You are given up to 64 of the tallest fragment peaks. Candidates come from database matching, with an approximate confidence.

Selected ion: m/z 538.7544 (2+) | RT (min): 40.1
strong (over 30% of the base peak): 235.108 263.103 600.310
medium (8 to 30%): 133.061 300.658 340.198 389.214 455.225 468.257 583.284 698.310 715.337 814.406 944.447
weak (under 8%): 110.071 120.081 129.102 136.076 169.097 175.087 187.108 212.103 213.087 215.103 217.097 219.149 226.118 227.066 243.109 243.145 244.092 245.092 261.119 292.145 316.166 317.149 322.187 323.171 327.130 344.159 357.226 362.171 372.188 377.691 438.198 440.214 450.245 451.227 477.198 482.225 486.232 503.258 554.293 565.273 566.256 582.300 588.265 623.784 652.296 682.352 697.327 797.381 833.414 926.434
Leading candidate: DFVDPNKQN (99%)
Modified residues: none
Calculated mass: 1075.4934 Da
Precursor error: +0.8 ppm
Intensity explained: 86%
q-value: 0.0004
Protein's organism: Homo sapiens
Order not fixed by the main ion series: D1-F2
Labelled peaks: 120.08: immonium F | 133.06: y1 | 187.11: internal VD-28 | 212.10: internal PN | 213.09: internal DP | 215.10: internal VD | 235.11: a2 | 243.11: y2-18 | 243.15: internal NK | 244.09: y2-17 | 245.09: b2-18 | 261.12: y2 | 263.10: b2 | 292.15: y5-17^2+ | 300.66: y5^2+ | 327.13: internal DPN | 340.20: internal PNK | 344.16: b3-18 | 362.17: b3 | 372.19: y3-17 | 389.21: y3 | 455.23: internal DPNK | 468.26: internal PNKQ | 477.20: b4 | 486.23: y4-17 | 503.26: y4 | 583.28: y5-17 | 600.31: y5 | 697.33: y6-18 | 698.31: y6-17 | 715.34: y6 | 797.38: y7-17 | 814.41: y7 | 926.43: b8-18 | 944.45: b8

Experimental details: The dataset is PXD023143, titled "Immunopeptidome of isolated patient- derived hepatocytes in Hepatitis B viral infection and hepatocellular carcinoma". The origin of the sample is Homo sapiens. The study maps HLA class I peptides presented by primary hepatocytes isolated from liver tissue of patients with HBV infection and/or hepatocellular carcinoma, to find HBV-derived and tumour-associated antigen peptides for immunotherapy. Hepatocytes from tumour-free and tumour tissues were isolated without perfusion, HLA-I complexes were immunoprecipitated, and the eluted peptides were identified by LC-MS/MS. No protease was used to prepare these peptides. The measurements used Orbitrap Fusion Lumos as the mass spectrometer and HCD for fragmentation.